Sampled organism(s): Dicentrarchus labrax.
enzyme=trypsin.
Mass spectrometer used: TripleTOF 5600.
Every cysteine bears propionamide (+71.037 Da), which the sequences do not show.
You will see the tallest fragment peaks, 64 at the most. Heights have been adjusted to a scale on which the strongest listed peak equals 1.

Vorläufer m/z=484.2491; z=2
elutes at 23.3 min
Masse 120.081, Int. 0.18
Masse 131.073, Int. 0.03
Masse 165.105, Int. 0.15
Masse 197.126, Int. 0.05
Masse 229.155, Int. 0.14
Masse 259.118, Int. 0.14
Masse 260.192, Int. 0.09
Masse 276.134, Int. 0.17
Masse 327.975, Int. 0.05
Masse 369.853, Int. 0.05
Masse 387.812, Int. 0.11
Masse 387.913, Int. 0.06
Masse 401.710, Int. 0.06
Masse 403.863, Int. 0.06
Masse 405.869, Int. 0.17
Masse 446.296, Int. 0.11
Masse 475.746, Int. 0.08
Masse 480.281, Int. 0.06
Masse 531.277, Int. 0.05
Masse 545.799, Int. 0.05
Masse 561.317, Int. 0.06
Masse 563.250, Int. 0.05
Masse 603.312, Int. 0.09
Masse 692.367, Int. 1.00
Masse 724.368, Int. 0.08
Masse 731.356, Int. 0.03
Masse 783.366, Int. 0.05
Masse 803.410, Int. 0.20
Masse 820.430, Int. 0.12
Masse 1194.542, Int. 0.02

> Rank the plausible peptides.
FQMDSVLK, probability 0.99

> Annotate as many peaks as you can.
mz,ion
260.192,y2
446.296,y4
561.317,y5
692.367,y6
820.430,y7
276.134,b2
803.410,y7-NH3
401.710,y7-H2O^2+
120.081,immonium F

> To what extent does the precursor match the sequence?
The theoretical m/z is 484.2495, which gives an error of -0.8 ppm.

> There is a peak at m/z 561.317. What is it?
The ion y5 accounts for m/z 561.317: the last 5 residues (DSVLK), charge 1+.